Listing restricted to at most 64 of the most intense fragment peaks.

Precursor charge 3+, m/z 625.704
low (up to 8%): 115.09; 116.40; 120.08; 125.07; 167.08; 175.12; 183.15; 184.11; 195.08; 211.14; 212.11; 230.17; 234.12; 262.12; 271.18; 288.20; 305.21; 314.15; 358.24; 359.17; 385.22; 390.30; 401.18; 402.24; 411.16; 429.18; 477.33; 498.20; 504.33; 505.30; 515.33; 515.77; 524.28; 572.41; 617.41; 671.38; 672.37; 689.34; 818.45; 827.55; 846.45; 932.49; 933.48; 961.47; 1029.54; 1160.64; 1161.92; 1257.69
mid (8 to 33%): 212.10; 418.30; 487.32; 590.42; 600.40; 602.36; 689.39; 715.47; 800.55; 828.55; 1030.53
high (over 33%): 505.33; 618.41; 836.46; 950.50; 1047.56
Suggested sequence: (tmtpro)-ISLPLPNFSSLNLR (high)
PTMs: a TMTpro tag on the N-terminus
Formula: C80[13C]7H144N20[15N]2O23
Monoisotopic mass: 1874.0950 Da
Bond coverage: 13 of 13
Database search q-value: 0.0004
Species: Homo sapiens
Precursor neutral mass: 1874.090 Da
Order not fixed by the main ion series: none
Labelled peaks: y1 = 175.12, y2 = 288.20, y3 = 402.24, y4 = 515.33, y5 = 602.36, y6 = 689.39, y7 = 836.46, y8 = 950.50, y9 = 1047.56, y9²⁺ = 524.28, y10 = 1160.64, y11 = 1257.69, b1 = 418.30, b2 = 505.33, b3 = 618.41, b4 = 715.47, b5 = 828.55, y2-NH3 = 271.18, y3-NH3 = 385.22, y6-H2O = 671.38, y6-NH3 = 672.37, y7-H2O = 818.45, y8-H2O = 932.49, y8-NH3 = 933.48, y9-H2O = 1029.54, y9-NH3 = 1030.53, y9-NH3²⁺ = 515.77, b2-H2O = 487.32, b3-H2O = 600.40, a1 = 390.30, a2 = 477.33, a3 = 590.42, a5 = 800.55, internal LP-CO = 183.15, internal PN-CO = 184.11, internal LP = 211.14, internal PN = 212.10, internal NF-CO = 234.12, internal NF = 262.12, internal PNF = 359.17, F immonium = 120.08, whole tag = 305.21

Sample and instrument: Sample source (organism): Homo sapiens. Digestion was done with trypsin. Instrument = Orbitrap Exploris 480; fragmentation = HCD.